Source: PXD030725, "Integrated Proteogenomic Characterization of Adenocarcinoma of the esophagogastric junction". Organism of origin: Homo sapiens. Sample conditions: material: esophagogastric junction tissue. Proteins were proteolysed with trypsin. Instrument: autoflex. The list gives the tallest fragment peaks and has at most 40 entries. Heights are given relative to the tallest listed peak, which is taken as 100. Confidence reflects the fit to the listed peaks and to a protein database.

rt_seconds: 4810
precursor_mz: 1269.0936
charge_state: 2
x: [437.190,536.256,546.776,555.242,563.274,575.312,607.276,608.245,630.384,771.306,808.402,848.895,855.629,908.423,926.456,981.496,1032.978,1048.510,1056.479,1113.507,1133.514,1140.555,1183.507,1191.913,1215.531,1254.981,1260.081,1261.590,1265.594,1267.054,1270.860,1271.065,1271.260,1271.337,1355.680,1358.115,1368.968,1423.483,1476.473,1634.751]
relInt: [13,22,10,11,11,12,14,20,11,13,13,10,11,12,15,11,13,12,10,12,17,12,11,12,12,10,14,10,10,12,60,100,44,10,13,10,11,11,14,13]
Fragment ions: [(608.25, "y4"), (771.31, "y5 +Y"), (1032.98, "y18^2+"), (1133.51, "y20^2+ +SN"), (926.46, "b10"), (1140.56, "b12 +VD"), (1260.08, "parent-H2O^2+")]
Peptide call: TGLSNPDGLAVDWVGGNLYWC(cam)DK [90%]
Modifications: carbamidomethylation on C21; Elemental formula: C113H165N29O36S; Calculated mass: 2536.1693 Da; Precursor mass error: +1.3 ppm; Share of listed intensity explained: 16%; Source protein: Prolow-density lipoprotein receptor-related protein 1 (LRP1, Q07954); Position in protein: 3099-3121; Neutral mass: 2536.173 Da